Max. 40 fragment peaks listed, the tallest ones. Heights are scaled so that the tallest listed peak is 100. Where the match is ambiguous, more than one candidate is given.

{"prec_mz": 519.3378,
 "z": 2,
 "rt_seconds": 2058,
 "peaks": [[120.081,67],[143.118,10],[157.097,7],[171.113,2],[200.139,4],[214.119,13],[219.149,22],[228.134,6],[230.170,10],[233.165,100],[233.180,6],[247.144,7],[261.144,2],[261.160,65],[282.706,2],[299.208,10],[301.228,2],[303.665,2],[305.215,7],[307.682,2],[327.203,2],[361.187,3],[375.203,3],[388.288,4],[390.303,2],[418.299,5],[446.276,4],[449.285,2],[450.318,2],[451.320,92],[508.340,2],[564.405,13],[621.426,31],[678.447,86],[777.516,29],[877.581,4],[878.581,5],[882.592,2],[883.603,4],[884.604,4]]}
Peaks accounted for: 120.081: imm(F), 143.118: int. GI-28, 157.097: int. VG, 171.113: int. GI, 214.119: int. VGG, 219.149: int. FV-28, 228.134: int. GGI, 233.165: a2, 247.144: int. FV, 261.160: b2, 305.215: tag ion, 327.203: int. VGGI, 361.187: int. FVGG, 451.320: y1, 564.405: y2, 621.426: y3, 678.447: y4, 777.516: y5
Top hit: IFVGGIK(+304.21)
How sure: very likely
Alternatives: LFVGGIK(+304.21), long shot; LFVGGLK(+304.21), long shot
Leucine and isoleucine cannot be told apart here.
Modified residues: a TMTpro tag on K7
Molecular formula: C44[13C]7H85N9[15N]2O11
Calculated monoisotopic mass: 1036.6606 Da
Mass error: +0.5 ppm
Cleavages seen: 5 of 6
Neutral mass: 1036.661 Da

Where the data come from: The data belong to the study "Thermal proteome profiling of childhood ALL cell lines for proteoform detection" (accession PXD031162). The sample originates from Homo sapiens. Sample conditions: material: cells; health: childhood B cell precursor acute lymphoblastic leukemia; extract: soluble protein after heat treatment; fraction: 56. Digestion was done with trypsin. MS instrument: Q Exactive HF | fragmentation: HCD.